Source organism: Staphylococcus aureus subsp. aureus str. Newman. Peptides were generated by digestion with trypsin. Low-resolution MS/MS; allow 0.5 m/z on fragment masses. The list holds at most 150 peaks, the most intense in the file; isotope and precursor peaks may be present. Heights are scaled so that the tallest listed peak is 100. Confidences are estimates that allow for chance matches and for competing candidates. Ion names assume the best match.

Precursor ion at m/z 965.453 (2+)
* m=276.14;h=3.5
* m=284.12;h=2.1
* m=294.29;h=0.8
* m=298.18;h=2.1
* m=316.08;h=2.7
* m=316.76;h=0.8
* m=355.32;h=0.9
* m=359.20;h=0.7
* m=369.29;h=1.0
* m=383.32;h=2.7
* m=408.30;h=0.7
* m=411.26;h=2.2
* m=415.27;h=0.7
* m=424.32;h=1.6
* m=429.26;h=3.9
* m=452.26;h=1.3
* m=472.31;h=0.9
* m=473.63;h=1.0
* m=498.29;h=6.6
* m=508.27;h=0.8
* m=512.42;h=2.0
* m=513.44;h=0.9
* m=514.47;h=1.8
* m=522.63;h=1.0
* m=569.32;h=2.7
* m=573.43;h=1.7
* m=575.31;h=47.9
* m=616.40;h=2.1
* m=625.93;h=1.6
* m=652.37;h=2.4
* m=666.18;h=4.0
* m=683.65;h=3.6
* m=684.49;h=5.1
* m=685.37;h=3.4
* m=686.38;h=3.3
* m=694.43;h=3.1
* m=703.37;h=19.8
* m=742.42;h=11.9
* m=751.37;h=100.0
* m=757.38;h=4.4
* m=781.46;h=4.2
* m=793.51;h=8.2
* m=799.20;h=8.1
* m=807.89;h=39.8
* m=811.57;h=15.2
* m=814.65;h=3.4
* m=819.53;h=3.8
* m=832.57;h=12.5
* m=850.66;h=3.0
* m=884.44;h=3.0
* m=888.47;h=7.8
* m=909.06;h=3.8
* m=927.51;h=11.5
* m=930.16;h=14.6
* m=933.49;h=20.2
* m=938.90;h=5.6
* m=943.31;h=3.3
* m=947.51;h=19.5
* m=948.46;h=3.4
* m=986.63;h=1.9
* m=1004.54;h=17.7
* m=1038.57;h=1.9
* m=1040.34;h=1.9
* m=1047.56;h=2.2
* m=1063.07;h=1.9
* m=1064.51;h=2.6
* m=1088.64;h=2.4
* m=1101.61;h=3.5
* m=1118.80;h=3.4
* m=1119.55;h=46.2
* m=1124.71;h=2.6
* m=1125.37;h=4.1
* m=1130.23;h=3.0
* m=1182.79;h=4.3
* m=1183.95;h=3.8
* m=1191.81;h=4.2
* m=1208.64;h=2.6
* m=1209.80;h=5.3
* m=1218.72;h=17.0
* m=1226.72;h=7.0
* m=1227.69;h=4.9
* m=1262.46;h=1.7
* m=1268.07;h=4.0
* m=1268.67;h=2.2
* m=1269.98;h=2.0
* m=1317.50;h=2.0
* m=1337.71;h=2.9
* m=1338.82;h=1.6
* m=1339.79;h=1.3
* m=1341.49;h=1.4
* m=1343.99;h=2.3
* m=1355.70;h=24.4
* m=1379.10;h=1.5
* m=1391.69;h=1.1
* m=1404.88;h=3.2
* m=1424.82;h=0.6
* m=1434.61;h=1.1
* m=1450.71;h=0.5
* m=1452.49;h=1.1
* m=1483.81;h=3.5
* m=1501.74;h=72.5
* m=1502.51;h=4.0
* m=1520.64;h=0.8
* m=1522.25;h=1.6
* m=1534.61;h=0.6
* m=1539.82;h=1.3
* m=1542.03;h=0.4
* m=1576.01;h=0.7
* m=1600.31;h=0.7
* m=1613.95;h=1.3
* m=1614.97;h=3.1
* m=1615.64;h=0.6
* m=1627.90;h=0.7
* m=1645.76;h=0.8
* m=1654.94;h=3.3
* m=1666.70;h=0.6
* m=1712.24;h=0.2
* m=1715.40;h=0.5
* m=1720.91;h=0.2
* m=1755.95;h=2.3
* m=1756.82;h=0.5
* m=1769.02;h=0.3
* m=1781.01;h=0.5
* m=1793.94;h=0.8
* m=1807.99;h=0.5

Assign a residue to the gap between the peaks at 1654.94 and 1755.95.
Taking the difference yields 101.01, in agreement with threonine (T), residue mass 101.05.

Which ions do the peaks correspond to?
276.14 y2, 575.31 y5, 703.37 y6, 832.57 y7, 933.49 y8, 1004.54 y9, 1119.55 y10, 1218.72 y11, 1501.74 y13, 751.37 y13²⁺, 1614.97 y14, 807.89 y14²⁺, 316.08 b2, 429.26 b3, 811.57 b6, 1355.70 b11, 1654.94 b14, 1755.95 b15, 1101.61 y10-H2O, 1483.81 y13-H2O, 742.42 y13-H2O²⁺, 799.20 y14-H2O²⁺, 298.18 b2-H2O, 411.26 b3-H2O, 694.43 b5-H2O, 793.51 b6-H2O, 1337.71 b11-H2O, 498.29 a4, 684.49 a5, 1338.82 b11-H2O isotope, 1756.82 b15 isotope

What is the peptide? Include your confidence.
EWLPWVDATEQPSDTR (high, 99%)

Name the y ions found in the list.
y2, y5, y6, y7, y8, y9, y10, y11, y13 and y14.

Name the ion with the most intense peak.
Identity of m/z 751.37: y13²⁺ - the last 13 residues (PWVDATEQPSDTR), charge 2+.

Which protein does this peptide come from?
Uncharacterized protein (NWMN_0335, A0A0H3KEA1), residues 36 to 51.

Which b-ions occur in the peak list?
b2, b3, b6, b11, b14 and b15.